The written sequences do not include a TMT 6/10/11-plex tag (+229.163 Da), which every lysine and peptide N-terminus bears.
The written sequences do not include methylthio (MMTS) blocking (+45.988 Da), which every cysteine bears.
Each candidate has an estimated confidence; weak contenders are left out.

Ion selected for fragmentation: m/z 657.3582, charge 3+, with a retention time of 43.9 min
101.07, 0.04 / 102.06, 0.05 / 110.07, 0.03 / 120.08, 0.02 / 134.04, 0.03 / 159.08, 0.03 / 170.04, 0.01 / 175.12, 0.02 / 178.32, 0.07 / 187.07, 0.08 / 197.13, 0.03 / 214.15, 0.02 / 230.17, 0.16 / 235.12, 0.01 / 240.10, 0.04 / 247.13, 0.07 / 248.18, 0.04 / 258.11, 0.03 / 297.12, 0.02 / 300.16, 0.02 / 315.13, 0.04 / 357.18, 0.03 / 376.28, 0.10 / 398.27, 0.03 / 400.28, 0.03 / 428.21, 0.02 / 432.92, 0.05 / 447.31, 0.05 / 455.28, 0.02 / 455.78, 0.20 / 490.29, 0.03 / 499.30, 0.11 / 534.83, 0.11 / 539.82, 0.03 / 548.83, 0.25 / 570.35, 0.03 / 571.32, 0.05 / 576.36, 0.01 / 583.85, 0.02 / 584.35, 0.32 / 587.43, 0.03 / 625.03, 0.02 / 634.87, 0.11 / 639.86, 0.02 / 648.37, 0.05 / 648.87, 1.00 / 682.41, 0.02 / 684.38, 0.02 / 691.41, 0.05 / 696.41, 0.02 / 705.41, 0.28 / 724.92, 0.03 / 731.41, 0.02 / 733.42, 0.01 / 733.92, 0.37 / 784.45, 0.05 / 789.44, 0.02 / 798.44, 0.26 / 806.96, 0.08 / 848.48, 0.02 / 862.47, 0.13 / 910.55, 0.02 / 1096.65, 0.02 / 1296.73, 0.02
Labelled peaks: 134.04 y1 | 247.13 y2 | 587.43 b1 | 398.27 b3 2+ | 910.55 b4 | 455.78 b4 2+ | 499.30 b5 2+ | 1096.65 b6 | 548.83 b6 2+ | 584.35 b7 2+ | 1296.73 b8 | 648.87 b8 2+ | 705.41 b9 2+ | 733.92 b10 2+ | 798.44 b11 2+ | 862.47 b12 2+ | 357.18 y3-H2O | 490.29 b5-H2O 2+ | 539.82 b6-H2O 2+ | 639.86 b8-H2O 2+ | 696.41 b9-H2O 2+ | 724.92 b10-H2O 2+ | 789.44 b11-H2O 2+ | 159.08 internal AD-CO | 187.07 internal AD | 240.10 internal EQ-H2O | 258.11 internal EQ | 297.12 internal GEQ-H2O | 300.16 internal VAE | 315.13 internal GEQ | 428.21 internal LGEQ | 101.07 Imm-Q | 102.06 Imm-E | 110.07 Imm-H | 230.17 tag ion
Peptide: KHADSVAELGEQID
Posterior probability: 0.99
PTMs: only the fixed ones; Calculated mass: 1969.0522 Da; Precursor error: +0.3 ppm; Bond coverage: 12 of 13; Precursor neutral mass: 1969.053 Da; Termini: one end was not made by the enzyme; Order not shown by the fragments: H2-A3

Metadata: Taxonomy: Mus musculus. Conditions of this sample: strain: C57BL/6J; material: quadriceps muscle; extract: TiO2 phosphopeptide enrichment (acetyl-lysine flow-through); sex: male; mixed groups: young, aged, aged + Corylin, pooled reference. For digestion, trypsin was used. Acquisition was done on Orbitrap Fusion Lumos.